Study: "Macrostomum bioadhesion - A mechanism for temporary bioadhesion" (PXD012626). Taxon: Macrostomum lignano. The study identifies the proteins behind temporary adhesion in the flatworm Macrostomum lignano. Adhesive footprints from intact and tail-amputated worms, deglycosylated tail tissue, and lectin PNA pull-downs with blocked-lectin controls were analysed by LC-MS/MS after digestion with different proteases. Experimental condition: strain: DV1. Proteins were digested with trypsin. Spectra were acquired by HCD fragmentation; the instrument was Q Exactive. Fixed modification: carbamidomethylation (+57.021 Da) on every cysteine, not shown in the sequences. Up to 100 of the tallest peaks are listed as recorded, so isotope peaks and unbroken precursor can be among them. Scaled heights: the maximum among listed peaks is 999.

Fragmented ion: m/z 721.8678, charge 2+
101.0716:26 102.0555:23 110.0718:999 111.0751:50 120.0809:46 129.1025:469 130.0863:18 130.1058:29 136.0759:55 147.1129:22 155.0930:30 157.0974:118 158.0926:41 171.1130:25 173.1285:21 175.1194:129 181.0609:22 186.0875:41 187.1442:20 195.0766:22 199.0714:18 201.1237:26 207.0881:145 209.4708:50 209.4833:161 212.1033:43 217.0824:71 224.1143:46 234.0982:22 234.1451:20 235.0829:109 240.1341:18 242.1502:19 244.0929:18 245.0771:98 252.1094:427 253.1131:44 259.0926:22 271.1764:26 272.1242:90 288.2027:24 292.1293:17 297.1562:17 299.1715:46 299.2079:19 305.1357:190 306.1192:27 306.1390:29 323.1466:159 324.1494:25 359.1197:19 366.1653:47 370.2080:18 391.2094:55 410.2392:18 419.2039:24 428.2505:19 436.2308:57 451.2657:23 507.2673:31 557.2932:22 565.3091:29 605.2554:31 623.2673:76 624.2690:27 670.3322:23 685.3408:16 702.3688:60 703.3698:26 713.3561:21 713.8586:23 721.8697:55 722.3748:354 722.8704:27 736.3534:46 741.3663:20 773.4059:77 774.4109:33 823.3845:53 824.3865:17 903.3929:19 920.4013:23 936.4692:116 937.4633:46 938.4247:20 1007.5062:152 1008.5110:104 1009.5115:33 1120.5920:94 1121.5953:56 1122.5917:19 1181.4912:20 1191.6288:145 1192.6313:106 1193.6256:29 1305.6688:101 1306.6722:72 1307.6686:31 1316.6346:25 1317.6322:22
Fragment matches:
* 175.1194 = y1 +R
* 288.2027 = y2 +L
* 451.2657 = y3 +Y
* 565.3091 = y4 +N
* 702.3688 = y5 +H
* 773.4059 = y6 +A
* 936.4692 = y7 +Y
* 1007.5062 = y8 +A
* 1120.5920 = y9 +L
* 1191.6288 = y10 +A
* 1305.6688 = y11 +N
* 252.1094 = b2 +HN
* 323.1466 = b3 +A
* 436.2308 = b4 +L
* 507.2673 = b5 +A
* 670.3322 = b6 +Y
* 741.3663 = b7 +A
* 158.0926 = y1-NH3
* 271.1764 = y2-NH3
* 685.3408 = y5-NH3
* 234.0982 = b2-H2O
* 235.0829 = b2-NH3
* 305.1357 = b3-H2O
* 306.1192 = b3-NH3
* 419.2039 = b4-NH3
* 224.1143 = a2
* 713.3561 = p-NH3++
* 721.8697 = p++
* 186.0875 = internal-NA
* 299.1715 = internal-NAL
* 370.2080 = internal-NALA
* 110.0718 = imm. H
* 136.0759 = imm. Y
* 111.0751 = imm. H iso1
* 253.1131 = b2 iso1
* 306.1390 = b3-H2O iso1
* 324.1494 = b3 iso1
* 703.3698 = y5 iso1
* 713.8586 = p-NH3++ iso1
* 774.4109 = y6 iso1
* 1008.5110 = y8 iso1
* 1009.5115 = y8 iso2
* 1121.5953 = y9 iso1
* 1122.5917 = y9 iso2
* 1192.6313 = y10 iso1
* 1193.6256 = y10 iso2
* 1306.6722 = y11 iso1
* 1307.6686 = y11 iso2
Candidates:
- HNALAYAHNYLR - 99%
PTMs: none
Mass error: -0.3 ppm
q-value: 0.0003
Measured neutral mass: 1441.721 Da
Residues the ladder does not order: none